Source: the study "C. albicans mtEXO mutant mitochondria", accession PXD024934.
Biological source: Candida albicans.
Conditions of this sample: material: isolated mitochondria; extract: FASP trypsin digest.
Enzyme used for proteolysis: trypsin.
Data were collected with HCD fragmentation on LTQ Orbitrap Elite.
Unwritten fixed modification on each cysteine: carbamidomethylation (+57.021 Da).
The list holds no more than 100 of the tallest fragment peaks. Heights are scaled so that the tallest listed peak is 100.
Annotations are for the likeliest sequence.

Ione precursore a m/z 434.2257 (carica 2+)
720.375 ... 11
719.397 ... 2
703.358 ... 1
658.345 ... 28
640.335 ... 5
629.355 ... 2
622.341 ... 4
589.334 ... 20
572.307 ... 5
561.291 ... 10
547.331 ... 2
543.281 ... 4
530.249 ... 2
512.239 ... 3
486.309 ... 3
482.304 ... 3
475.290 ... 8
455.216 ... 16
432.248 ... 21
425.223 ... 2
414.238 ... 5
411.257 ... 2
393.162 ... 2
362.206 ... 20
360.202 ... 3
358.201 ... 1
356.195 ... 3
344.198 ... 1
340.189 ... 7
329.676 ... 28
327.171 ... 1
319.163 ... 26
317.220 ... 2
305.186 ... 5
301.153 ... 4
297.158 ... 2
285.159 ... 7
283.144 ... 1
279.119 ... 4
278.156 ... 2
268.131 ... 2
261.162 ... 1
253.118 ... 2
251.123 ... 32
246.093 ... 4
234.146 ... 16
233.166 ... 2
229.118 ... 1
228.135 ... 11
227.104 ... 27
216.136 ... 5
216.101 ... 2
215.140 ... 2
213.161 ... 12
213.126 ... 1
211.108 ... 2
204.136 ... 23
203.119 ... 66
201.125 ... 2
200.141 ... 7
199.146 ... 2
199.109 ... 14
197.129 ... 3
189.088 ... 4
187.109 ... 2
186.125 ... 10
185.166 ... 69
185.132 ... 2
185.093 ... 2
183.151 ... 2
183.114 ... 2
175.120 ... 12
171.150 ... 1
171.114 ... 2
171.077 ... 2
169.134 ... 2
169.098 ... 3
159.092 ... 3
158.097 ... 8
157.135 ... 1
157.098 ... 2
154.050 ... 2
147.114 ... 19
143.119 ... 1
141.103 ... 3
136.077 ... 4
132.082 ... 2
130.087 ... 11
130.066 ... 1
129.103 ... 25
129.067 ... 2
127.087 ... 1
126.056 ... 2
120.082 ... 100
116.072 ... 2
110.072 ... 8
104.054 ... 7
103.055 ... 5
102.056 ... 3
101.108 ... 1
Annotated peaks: y1 147.114, y2 234.146, y3 305.186, y4 362.206, y5 475.290, y6 589.334, y7 720.375, b2 279.119, b3 393.162, y1-H2O 129.103, y1-NH3 130.087, y2-H2O 216.136, y4-H2O 344.198, y6-NH3 572.307, a2 251.123, prec-H2O++ 425.223, int GAS 216.101, int NLG 285.159, int NLGA 356.195, Imm-K 101.108, Imm-M 104.054, Imm-F 120.082
Putative peptide: FMNLGASK
Estimated confidence: very strong, 99%
Formula: C38H62N10O11S
Precursor error: +5.6 ppm
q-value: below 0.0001
Protein: Homoaconitase, mitochondrial (LYS4, Q5A644)
Protein positions: 65-72
Protein's organism: Candida albicans
Neutral mass: 866.437 Da
Residues the ladder does not order: none